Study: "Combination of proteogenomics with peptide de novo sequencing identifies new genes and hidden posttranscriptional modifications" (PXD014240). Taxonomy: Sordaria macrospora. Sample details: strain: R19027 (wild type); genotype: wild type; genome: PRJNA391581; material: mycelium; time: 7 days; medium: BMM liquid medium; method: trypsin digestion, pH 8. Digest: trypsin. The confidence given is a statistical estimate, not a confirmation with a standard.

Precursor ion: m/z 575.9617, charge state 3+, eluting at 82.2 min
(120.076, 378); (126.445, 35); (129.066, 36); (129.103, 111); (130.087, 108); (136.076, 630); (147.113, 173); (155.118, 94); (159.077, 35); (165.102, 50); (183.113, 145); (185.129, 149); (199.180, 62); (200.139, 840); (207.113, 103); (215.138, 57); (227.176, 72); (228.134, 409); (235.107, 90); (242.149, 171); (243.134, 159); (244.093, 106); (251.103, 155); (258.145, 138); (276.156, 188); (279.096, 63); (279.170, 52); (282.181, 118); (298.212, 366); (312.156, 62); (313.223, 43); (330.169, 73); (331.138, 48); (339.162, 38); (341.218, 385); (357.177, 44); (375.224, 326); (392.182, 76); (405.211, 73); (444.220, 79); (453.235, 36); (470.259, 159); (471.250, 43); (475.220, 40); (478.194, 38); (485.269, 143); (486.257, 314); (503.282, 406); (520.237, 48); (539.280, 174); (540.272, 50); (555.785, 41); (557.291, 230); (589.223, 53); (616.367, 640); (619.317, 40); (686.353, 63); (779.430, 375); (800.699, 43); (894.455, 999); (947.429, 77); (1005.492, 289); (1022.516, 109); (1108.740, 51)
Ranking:
#1 NLLESFQDYIQVEK [almost certain, 99%]
Modified residues: none
Chemical formula: C78H120N18O26
Theoretical neutral mass: 1724.8621 Da
Error: +0.7 ppm
Explained intensity: 81%
Cleavages seen: 12 of 13
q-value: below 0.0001
Protein: ubiquitinyl hydrolase 1 (SMACR_02643, A0A8S9A397)
Species: Sordaria macrospora
Precursor neutral mass: 1724.863 Da
Residues the ladder does not order: N1-L2
Identified fragments:
(120.076, 378) unknown; (126.445, 35) unknown; (129.066, 36) unknown; (129.103, 111) y1-H2O+; (130.087, 108) y1-NH3+; (136.076, 630) immonium Y; (147.113, 173) y1+; (155.118, 94) unknown; (159.077, 35) unknown; (165.102, 50) unknown; (183.113, 145) unknown; (185.129, 149) unknown; (199.180, 62) int. LL-CO; (200.139, 840) a2+; (207.113, 103) int. SF-CO; (215.138, 57) int. LE-CO; (227.176, 72) int. LL; (228.134, 409) b2+; (235.107, 90) int. SF; (242.149, 171) int. IQ; (243.134, 159) int. LE; (244.093, 106) int. QD; (251.103, 155) int. DY-CO; (258.145, 138) y2-H2O+; (276.156, 188) y2+; (279.096, 63) int. DY; (279.170, 52) unknown; (282.181, 118) unknown; (298.212, 366) unknown; (312.156, 62) int. LES-H2O; (313.223, 43) a3+; (330.169, 73) int. LES; (331.138, 48) unknown; (339.162, 38) unknown; (341.218, 385) b3+; (357.177, 44) int. QVE; (375.224, 326) y3+; (392.182, 76) int. DYI; (405.211, 73) int. YIQ; (444.220, 79) unknown; (453.235, 36) b4-NH3+; (470.259, 159) b4+; (471.250, 43) unknown; (475.220, 40) unknown; (478.194, 38) int. SFQD; (485.269, 143) y4-H2O+; (486.257, 314) y4-NH3+; (503.282, 406) y4+; (520.237, 48) int. QDYI; (539.280, 174) b5-H2O+; (540.272, 50) b5-NH3+; (555.785, 41) unknown; (557.291, 230) b5+; (589.223, 53) unknown; (616.367, 640) y5+; (619.317, 40) unknown; (686.353, 63) b6-H2O+; (779.430, 375) y6+; (800.699, 43) unknown; (894.455, 999) y7+; (947.429, 77) unknown; (1005.492, 289) y8-NH3+; (1022.516, 109) y8+; (1108.740, 51) unknown